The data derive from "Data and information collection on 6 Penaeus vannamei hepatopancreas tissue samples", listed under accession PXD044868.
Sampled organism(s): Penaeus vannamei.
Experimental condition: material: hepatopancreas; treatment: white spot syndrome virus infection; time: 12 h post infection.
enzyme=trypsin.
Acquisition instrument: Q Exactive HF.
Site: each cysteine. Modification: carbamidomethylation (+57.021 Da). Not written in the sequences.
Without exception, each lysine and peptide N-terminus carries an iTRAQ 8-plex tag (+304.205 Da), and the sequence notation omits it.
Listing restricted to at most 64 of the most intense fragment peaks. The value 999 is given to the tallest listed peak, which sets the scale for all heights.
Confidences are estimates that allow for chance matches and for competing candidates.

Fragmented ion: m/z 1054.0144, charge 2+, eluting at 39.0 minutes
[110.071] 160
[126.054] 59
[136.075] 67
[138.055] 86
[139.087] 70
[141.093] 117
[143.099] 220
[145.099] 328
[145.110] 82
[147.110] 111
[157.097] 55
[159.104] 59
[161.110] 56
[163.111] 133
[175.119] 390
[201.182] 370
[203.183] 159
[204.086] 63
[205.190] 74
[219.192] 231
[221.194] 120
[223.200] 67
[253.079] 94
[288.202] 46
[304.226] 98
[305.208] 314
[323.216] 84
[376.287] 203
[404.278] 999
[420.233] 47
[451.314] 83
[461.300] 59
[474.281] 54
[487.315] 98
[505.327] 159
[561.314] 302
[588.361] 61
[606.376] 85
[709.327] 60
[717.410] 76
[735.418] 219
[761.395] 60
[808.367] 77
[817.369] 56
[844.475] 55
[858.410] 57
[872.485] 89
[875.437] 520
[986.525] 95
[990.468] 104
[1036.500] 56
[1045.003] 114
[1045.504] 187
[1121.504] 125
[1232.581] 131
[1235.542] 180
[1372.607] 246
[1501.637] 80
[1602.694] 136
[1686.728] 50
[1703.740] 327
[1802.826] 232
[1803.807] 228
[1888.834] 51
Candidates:
1) VTTEHNMDNAESWLR 0.99
Modified residues: only the fixed ones | Elemental formula: C82[13C]7H139N26[15N]O30S | Share of listed intensity explained: 59% | Cleavages seen: 14 of 14 | Residues whose order the peaks leave open: none
Ion assignments:
m/z 175.119: y1
m/z 288.202: y2
m/z 474.281: y3
m/z 561.314: y4
m/z 761.395: y6
m/z 875.437: y7
m/z 990.468: y8
m/z 1121.504: y9
m/z 1235.542: y10
m/z 1372.607: y11
m/z 1501.637: y12
m/z 1602.694: y13
m/z 1703.740: y14
m/z 404.278: b1
m/z 505.327: b2
m/z 606.376: b3
m/z 735.418: b4
m/z 872.485: b5
m/z 986.525: b6
m/z 1232.581: b8
m/z 709.327: b10++
m/z 817.369: b12++
m/z 858.410: y7-NH3
m/z 1686.728: y14-NH3
m/z 487.315: b2-H2O
m/z 588.361: b3-H2O
m/z 717.410: b4-H2O
m/z 808.367: b12-H2O++
m/z 376.287: a1
m/z 1045.003: parent-H2O++
m/z 1045.504: parent-NH3++
m/z 110.071: imm(H)